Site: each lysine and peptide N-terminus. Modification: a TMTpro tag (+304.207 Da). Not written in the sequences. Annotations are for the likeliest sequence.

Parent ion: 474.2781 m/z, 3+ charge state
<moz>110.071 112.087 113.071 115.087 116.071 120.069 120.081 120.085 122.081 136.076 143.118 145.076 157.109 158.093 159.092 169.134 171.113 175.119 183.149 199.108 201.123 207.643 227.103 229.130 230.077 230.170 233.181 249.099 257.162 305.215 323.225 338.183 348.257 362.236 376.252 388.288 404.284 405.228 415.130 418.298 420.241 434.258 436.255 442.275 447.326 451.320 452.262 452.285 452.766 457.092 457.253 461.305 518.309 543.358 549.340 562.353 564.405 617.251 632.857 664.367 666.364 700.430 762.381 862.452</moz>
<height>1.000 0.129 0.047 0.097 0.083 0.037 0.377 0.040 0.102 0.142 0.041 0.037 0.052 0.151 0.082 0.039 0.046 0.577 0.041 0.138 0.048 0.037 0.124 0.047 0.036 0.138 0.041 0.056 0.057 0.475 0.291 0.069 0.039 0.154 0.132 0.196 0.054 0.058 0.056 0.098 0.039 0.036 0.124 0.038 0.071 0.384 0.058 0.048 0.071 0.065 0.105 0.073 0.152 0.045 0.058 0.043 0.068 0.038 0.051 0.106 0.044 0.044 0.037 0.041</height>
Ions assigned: 175.119 y1, 405.228 y3, 518.309 y4, 762.381 y6, 404.284 b1, 452.262 b5++, 157.109 y1-H2O, 158.093 y1-NH3, 257.162 y2-NH3, 543.358 b2-NH3, 112.087 imm(R-NH3), 305.215 tag ion
Hits:
* VRVEDIMVR, probability 99%
Modifications: only the fixed ones
Elemental formula: C55[13C]7H110N16[15N]2O17S
Error: -4.8 ppm
Intensity explained: 25%
Backbone bonds with an ion: 5 of 8
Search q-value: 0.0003
Protein match: Chloride channel protein 2 (CLCN2, P51788)
Species: Homo sapiens
Precursor neutral mass: 1419.812 Da
Order not fixed by the main ion series: R2-V3, E4-D5, M7-V8

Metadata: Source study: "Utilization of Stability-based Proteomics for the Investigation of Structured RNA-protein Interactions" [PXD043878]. The origin of the sample is Homo sapiens. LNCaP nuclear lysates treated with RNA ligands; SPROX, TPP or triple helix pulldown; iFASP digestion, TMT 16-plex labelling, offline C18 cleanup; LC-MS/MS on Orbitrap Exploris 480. Proteolytic enzyme: trypsin. Mass spectrometer: Orbitrap Exploris 480. Fragmentation method: HCD.